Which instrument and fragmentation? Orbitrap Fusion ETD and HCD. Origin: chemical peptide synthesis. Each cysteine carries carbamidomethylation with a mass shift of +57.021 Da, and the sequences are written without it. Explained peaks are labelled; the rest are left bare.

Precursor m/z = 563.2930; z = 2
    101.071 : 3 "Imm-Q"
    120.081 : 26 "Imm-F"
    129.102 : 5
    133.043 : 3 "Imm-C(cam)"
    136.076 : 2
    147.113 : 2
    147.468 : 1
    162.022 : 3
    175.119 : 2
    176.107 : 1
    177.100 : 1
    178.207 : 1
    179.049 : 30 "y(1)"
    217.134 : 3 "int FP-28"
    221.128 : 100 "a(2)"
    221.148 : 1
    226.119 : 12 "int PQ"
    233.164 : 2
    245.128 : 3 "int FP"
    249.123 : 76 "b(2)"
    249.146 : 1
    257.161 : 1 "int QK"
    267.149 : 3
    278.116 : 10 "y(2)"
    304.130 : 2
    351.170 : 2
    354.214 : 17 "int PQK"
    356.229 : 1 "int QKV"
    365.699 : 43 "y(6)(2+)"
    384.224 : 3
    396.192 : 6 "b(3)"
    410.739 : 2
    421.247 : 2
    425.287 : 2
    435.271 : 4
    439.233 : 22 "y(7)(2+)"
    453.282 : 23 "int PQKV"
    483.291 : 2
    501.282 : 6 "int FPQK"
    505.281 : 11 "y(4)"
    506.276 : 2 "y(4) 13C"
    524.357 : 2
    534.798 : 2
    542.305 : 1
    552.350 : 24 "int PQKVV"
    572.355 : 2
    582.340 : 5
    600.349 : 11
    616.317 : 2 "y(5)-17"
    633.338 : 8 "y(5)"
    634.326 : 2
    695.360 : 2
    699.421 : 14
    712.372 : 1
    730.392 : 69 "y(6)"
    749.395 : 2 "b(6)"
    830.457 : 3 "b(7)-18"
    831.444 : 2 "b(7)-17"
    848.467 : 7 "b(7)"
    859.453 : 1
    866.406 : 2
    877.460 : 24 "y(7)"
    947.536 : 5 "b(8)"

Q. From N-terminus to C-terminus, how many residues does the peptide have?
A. Its length is 9 residues.

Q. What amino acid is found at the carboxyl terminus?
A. C = cysteine.

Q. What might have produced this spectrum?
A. TFFPQKVVC
Estimated probability: 0.99

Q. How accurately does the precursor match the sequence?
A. +2.3 ppm, based on a calculated m/z of 563.2917.